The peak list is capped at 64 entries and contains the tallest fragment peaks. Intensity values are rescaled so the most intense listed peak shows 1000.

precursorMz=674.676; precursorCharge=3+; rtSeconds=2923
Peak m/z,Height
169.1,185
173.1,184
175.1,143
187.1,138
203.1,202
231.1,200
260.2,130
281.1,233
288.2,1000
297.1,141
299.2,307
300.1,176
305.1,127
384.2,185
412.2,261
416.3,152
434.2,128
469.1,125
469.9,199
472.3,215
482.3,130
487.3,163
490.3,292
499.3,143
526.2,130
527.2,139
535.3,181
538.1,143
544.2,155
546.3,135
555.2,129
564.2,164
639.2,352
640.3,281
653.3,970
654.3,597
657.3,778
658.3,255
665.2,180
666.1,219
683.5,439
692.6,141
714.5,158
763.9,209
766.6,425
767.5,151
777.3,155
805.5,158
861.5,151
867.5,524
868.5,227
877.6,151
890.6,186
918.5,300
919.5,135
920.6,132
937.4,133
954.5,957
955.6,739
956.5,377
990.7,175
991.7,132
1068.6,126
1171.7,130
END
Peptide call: TQ[Deamidated]GQAGIPSNISTLYSDIR
Match confidence: 0.95
Theoretical neutral mass: 2021.0065 Da; Explained intensity: 55%; Cleavages seen: 11 of 18; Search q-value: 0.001; From protein: Peptidase C39-like domain-containing protein (Ccel_2796, B8I7M2); Species: Ruminiclostridium cellulolyticum; Observed mass: 2021.006 Da
Fragment annotation: y1 at 175.1 | a2 at 203.1 | b2 at 231.1 | a3 at 260.2 | b3 or y2 at 288.2 | b9-18^2 at 412.2 | b4 at 416.3 | y7^2 at 434.2 | b5 at 487.3 | y4 at 490.3 | b6-17 at 527.2 | b6 at 544.2 | b7-18 at 639.2 | y5 at 653.3 | b7 at 657.3 | b7 iso1 at 658.3 | y12^2 at 683.5 | y6 at 766.6 | y6 iso1 at 767.5 | y7 at 867.5 | y7 iso1 at 868.5 | b10-18 or y8-17 at 937.4 | y8 at 954.5 | y8 iso1 at 955.6 | b11 at 1068.6

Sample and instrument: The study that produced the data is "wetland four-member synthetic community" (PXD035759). A four-species synthetic wetland community (cellulolytic fermenter, sulfate reducer, hydrogenotrophic and acetoclastic methanogens) was grown on cellulose for 7 days, with or without daily sulfate addition, to study cross-feeding and the response to sulfate intrusion. Sample conditions: organism: Ruminiclostridium cellulolyticum + Desulfovibrio vulgaris + Methanospirillum hungatei + Methanosaeta concilii; strain: H10 + Hildenborough + JF-1 + GP6; material: cells (quad-culture cell pellet); medium: modified VM medium with 10 g/L cellulose. Protease used: trypsin. Mass spectrometer: LTQ Orbitrap Elite. Fragmentation method: HCD. MS2 resolution: low (0.5 m/z tolerance).